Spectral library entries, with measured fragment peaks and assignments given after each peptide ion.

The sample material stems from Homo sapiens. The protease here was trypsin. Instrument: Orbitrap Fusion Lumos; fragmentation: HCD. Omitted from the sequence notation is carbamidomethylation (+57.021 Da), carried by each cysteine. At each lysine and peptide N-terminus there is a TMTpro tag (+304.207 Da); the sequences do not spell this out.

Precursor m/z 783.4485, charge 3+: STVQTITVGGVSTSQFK
178.400 3
178.406 100
178.413 19
187.144 2
197.128 1
199.786 1
212.102 2
228.010 1
298.176 6
305.214 1 cleaved tag
313.761 1
354.722 2
360.715 2
402.233 6
411.238 10
444.778 2
451.320 15 y1
458.775 8
467.780 2
471.218 2
493.294 2 b2
500.294 3
509.299 10
518.304 9
538.229 1
558.832 7
592.362 9 b3
596.347 3
598.388 15 y2
693.025 1
709.420 2 y3-NH3
718.239 1
719.419 1
720.421 12 b4
726.447 5 y3
777.443 2 p-H2O+++
803.459 6 b5-H2O
813.479 11 y4
821.469 12 b5
914.529 4 y5
916.540 4 b6-H2O
929.421 2
934.552 7 b6
965.535 1
985.579 1
1001.559 12 y6
1017.589 7 b7-H2O
1021.693 1
1026.018 1
1035.600 4 b7
1116.658 2 b8-H2O
1134.669 2 b8
1157.647 3 y8
1178.650 2
1191.692 2 b9
1214.670 6 y9
1248.711 3 b10
1273.127 1
1313.747 2 y10
1505.526 2
1685.796 2
1821.585 4
1886.161 2
1886.364 2
Conf.: 99%

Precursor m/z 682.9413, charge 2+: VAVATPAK
110.071 2
178.407 23
179.048 4
230.170 17
232.176 4
233.180 6
304.230 2
305.214 17 cleaved tag
323.225 4
376.251 7
376.288 17 a1
388.288 3
404.283 54 b1
435.238 2
447.325 2 a2
451.320 26 y1
458.274 3
464.292 2
475.320 39 b2
522.357 5 y2
532.342 2
546.394 6 a3
572.372 2
573.381 2
574.389 40 b3
617.431 2 a4
618.408 2
619.410 100 y3
645.426 42 b4
660.929 5
673.936 7 p-H2O++
675.400 2
676.432 3
679.407 2
702.447 8 y4-H2O
702.486 2
718.479 5 a5
720.458 33 y4
728.463 5 b5-H2O
746.474 47 b5
756.385 9
773.485 2 y5-H2O
791.495 32 y5
869.469 4
890.564 14 y6
914.564 7 b7
943.590 3 y7-H2O
961.600 32 y7
989.615 7
1016.503 2
1060.667 6
1132.703 4
1135.711 7
1163.726 2
1185.730 3
1186.724 4
1189.737 3
1191.745 3
1202.746 10
1203.741 30
1204.738 37
1207.748 21
1208.752 25
1209.756 35
Conf.: 99%

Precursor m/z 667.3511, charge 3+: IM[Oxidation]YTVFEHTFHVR
110.071 33 Imm-H
120.081 38 Imm-F
136.076 33 Imm-Y
175.119 31 y1
178.404 53
178.411 100
237.123 6
239.114 7 internal HT
247.107 11
267.108 6 internal EH
274.187 15 y2
277.118 6 internal FE
283.170 19
374.221 12
383.227 8
386.182 7 internal HTF
389.708 17 y6-H2O++
390.303 18 a1
392.224 9
394.219 8 y3-NH3
398.714 32 y6++
406.221 25
411.246 17 y3
415.226 20
418.298 58 b1
451.320 9
454.230 7 y7-H2O++
501.335 20 b2-CH4SO
536.769 15 y8++
558.314 34 y4
565.334 51 b2
640.348 14
646.018 18 p-CH4SO+++
646.352 41 p-CH4SO+++ M+1
659.362 70 y5
664.399 16 b3-CH4SO
728.398 20 b3
736.452 6
747.437 14
765.446 25 b4-CH4SO
778.409 6 y6-H2O
779.397 6 y6-NH3
796.420 73 y6
811.434 13 b4-H2O
829.445 30 b4
864.515 17 b5-CH4SO
907.452 7 y7-H2O
910.502 6 b5-H2O
925.463 47 y7
928.513 23 b5
1054.521 8 y8-H2O
1055.515 9 y8-NH3
1072.531 71 y8
1140.626 11 b7-CH4SO
1171.599 22 y9
1172.602 28 y9 M+1
1204.623 9 b7
1272.646 10 y10
1273.649 12 y10 M+1
1435.713 9 y11
1436.713 12 y11 M+1
1518.749 11 y12-CH4SO
1519.750 15 y12-CH4SO M+1
1821.865 7
Conf.: 99%

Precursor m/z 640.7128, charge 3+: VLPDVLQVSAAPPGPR
120.081 4
169.097 2 internal AP
178.408 100
182.129 2
183.113 2
187.108 2 internal VS
200.139 4 internal QV-CO
213.087 10 internal PD
228.134 3 internal QV
242.150 17 internal LQ
262.153 6 y5++
284.160 4
297.156 4
298.140 2
312.155 4 internal PDV
365.227 4
366.213 3
367.197 3
376.287 3 a1
400.764 7
404.283 18 b1
409.219 4 y4-NH3
414.762 21
426.245 6 y4
451.320 4
463.266 6
471.303 7
481.265 3 y10-H2O++
489.246 3
505.289 2
506.272 17 y5-NH3
516.364 3
517.367 49 b2
523.298 58 y5
523.329 2
532.341 2
548.286 2
564.405 3
584.865 2
594.335 28 y6
623.348 2
631.413 2
665.373 24 y7
728.444 5
729.395 2
729.446 97 b4
748.402 2
752.404 84 y8
800.519 5 a5
827.512 5
828.515 95 b5
839.457 2
849.449 3
851.472 47 y9
913.601 2 a6
940.593 3
941.598 34 b6
961.520 2 y10-H2O
962.506 10 y10-NH3
979.530 25 y10
1053.541 2
1069.657 6 b7
1092.615 4 y11
1821.948 5
Conf.: 99%

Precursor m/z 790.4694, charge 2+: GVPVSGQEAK
124.402 3
169.133 2
178.407 22
190.053 4
230.170 13
232.177 3
233.180 6
276.134 2
305.214 8 cleaved tag
323.225 2
362.236 35 b1
388.288 3
433.310 32 a2
451.320 24 y1
460.301 3
461.304 82 b2
469.240 2 internal PVSGQ
522.357 23 y2
558.357 3 b3
560.320 9 y8++
598.283 4 internal PVSGQE
629.431 4 a4
651.400 11 y3
657.426 21 b4
669.321 4
744.458 7 b5
779.458 3 y4
781.464 7 p-H2O++
801.479 3 b6
815.426 2
836.480 17 y5
887.458 2
890.470 3
901.545 2 a7
905.501 2 y6-H2O
923.512 33 y6
929.538 8 b7
958.500 5
959.497 6
962.507 3
963.510 4
964.513 5
1022.580 6 y7
1030.584 2 a8
1058.580 14 b8
1101.621 8 y8-H2O
1119.633 100 y8
1129.618 9 b9
1147.628 3
1218.702 5 y9
1275.723 8
1347.759 5
1350.767 9
1400.783 2
1401.775 4
1405.794 2
1406.796 3
1407.792 4
1417.802 10
1418.796 36
1419.793 46
1422.803 27
1423.806 31
1424.810 45
Conf.: 99%

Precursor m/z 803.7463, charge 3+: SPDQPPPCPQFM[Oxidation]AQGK
178.404 5
178.410 25
195.113 3 internal PP
213.087 3 internal PD
214.086 6
226.118 15 internal QP
230.170 5
258.091 3 internal PC
295.111 4 internal FM[Oxidation]
302.667 3
305.214 4 cleaved tag
309.192 4
327.148 5
355.143 7 internal PPC
361.187 4
366.696 4
373.187 7 internal PQF
374.237 3
392.247 32 b1
415.223 7
424.201 16
451.320 8 y1
452.196 14 internal PPPC
463.749 3
508.342 36 y2
520.222 5 internal PQFM[Oxidation]
566.275 3
580.255 4 internal PPCPQ
581.831 4 y8-CH4SO++
591.260 3 internal PQFM[Oxidation]A
604.326 36 b3
613.830 9 y8++
619.374 6 y3-NH3
621.353 7
636.400 16 y3
677.307 8 internal PPPCPQ
704.390 14 a4
707.437 25 y4
714.374 4 b4-H2O
731.382 3
732.385 100 b4
758.898 7 y11-CH4SO++
759.399 9 y11-CH4SO++ M+1
790.474 12 y5-CH4SO
790.898 5 y11++
791.399 6 y11++ M+1
796.381 3
807.425 5 y12-CH4SO++
807.926 7 y12-CH4SO++ M+1
829.437 12 b5
839.424 6 y12++
854.472 8 y5
937.542 10 y6-CH4SO
1001.539 7 y6
1155.577 3 a8
1162.652 11 y8-CH4SO
1183.572 10 b8
1226.650 8 y8
1419.733 3 y10-CH4SO
1420.738 4 y10-CH4SO M+1
1483.733 2 y10
1484.736 3 y10 M+1
1516.787 3 y11-CH4SO
1517.789 3 y11-CH4SO M+1
Conf.: 99%